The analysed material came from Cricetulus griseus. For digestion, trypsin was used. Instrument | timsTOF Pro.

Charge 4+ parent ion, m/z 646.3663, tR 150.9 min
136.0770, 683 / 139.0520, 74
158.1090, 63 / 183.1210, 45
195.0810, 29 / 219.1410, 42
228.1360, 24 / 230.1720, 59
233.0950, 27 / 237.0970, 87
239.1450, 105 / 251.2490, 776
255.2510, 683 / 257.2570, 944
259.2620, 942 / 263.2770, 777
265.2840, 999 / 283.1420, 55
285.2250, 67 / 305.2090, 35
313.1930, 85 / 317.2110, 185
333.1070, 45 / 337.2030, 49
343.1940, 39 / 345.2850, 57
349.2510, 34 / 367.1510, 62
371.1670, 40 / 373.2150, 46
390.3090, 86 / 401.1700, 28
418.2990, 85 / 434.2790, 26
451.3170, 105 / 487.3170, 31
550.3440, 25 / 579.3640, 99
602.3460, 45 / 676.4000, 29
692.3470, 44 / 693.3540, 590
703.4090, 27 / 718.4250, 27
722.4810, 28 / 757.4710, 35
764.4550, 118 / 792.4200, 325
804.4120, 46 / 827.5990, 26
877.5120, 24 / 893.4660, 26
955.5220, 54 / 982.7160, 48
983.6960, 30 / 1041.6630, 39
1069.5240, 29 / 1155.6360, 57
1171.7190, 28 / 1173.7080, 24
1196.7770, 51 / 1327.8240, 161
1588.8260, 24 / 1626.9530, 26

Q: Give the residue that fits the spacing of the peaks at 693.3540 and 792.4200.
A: That is a gap of 99.0660, so it matches valine (V) (residue mass 99.0684).

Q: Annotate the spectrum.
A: imm(Y) = 136.08, a1 = 390.31, b1 = 418.30, y1 = 451.32, b3 = 693.35, y8²⁺ = 757.47, b4 = 792.42, b6 = 1069.52, y5 = 1196.78, y6 = 1327.82

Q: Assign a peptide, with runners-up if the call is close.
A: [TMTpro]-IC[Carbamidomethyl]DVYNSVMDVVK[TMTpro]K[TMTpro], 0.99

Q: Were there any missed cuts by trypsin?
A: 1 missed, following K13.

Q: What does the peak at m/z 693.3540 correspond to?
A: That's b3 at m/z 693.3540, in other words the first 3 residues (ICD), charge 1+.

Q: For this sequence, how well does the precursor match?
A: Error -2.7 ppm vs. calculated m/z 646.3680.